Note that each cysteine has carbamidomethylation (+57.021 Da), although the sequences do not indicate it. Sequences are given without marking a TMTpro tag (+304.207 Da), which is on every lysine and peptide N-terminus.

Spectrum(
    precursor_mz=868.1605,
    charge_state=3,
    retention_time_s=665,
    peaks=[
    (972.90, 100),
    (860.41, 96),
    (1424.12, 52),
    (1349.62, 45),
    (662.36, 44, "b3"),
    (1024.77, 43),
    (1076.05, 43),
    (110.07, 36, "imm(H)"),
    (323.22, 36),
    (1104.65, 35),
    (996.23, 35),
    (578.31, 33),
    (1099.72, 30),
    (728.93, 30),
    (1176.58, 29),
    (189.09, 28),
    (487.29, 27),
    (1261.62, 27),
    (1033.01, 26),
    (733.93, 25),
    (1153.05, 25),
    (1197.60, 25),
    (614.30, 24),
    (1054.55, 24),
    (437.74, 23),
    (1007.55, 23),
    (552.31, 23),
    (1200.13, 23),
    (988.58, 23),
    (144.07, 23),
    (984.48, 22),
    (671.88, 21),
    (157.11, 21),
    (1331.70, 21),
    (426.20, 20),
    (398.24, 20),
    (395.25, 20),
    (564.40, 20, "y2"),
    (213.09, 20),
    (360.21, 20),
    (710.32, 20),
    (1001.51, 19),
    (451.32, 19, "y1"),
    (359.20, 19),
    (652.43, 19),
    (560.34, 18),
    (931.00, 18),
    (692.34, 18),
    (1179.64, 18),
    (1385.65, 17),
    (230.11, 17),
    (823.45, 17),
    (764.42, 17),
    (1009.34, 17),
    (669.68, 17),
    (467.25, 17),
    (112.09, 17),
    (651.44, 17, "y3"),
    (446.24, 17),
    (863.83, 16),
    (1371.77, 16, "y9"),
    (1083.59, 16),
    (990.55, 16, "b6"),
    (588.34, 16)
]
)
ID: DLETQVIQLNEQVHSLK
P(correct): 0.90
Theoretical neutral mass: 2601.4623 Da
Precursor error: -1.0 ppm
Bond coverage: 6 of 16
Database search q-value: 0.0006
From protein: Microtubule-associated protein RP/EB family member 2 (MAPRE2, Q15555)
Protein positions: 239-255
Taxon: Homo sapiens
Neutral mass: 2601.460 Da
Order not shown by the fragments: D1-E3, T4-V6, I7-Q8, L9-H14

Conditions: The sample under study is from Homo sapiens. Recorded for this sample: run type: fraction series; material: spinal cord tissue; extract: high-pH reversed-phase peptide fraction; fraction: 87. The peptides come from proteins digested with trypsin. Tandem mass spectra were obtained on Orbitrap Astral by means of HCD fragmentation.